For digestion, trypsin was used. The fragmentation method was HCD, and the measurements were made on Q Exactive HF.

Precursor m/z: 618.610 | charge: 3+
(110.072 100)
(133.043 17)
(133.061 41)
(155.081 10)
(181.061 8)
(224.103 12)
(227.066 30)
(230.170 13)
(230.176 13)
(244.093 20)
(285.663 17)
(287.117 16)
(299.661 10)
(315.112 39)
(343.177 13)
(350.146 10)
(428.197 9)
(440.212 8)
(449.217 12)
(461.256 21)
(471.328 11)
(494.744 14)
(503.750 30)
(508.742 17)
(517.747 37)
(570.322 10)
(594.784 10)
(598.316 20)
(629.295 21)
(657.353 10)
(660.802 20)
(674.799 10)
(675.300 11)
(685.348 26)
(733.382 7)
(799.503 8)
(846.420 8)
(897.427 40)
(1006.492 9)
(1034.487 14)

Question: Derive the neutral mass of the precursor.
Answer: 1852.808 Da = 3 × (m/z − 1.00728).

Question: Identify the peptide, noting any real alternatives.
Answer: [TMT6plex]-GSSHSPDHPGC[Carbamidomethyl]LMEN - firm

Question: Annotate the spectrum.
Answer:
y1 133.061
b3 461.256
b4 598.316
b4++ 299.661
b5 685.348
b5++ 343.177
b7 897.427
b7++ 449.217
b8 1034.487
b8++ 517.747
b10++ 594.784
b11++ 674.799
y2-H2O 244.093
b7-H2O++ 440.212
b8-H2O++ 508.742
a4 570.322
a5 657.353
a8 1006.492
internal-PG 155.081
internal-PGC[Carbamidomethyl] 315.112
internal-PDH 350.146
internal-PGC[Carbamidomethyl]L 428.197
H immonium 110.072
C(cam) immonium 133.043
whole tag 230.170
b11++ isotope 675.300

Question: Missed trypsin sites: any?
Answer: None were missed.